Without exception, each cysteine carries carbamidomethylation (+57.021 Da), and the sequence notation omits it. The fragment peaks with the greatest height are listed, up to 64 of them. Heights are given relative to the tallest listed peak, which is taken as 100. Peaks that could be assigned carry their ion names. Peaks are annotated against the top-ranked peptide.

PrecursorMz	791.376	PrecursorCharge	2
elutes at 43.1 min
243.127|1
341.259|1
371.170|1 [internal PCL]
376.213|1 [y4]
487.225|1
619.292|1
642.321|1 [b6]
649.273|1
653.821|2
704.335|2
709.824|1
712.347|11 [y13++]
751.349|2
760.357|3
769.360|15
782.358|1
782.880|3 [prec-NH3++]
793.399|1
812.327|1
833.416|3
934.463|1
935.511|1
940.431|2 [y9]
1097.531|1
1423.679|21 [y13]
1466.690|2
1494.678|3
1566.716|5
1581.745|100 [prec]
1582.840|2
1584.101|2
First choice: GTPCLIAVEQDATGK with a sodium ion in place of a proton (+21.982 Da); the site is not settled
Confidence in the match: weak
Observed mass: 1580.737 Da

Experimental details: For digestion, trypsin was used.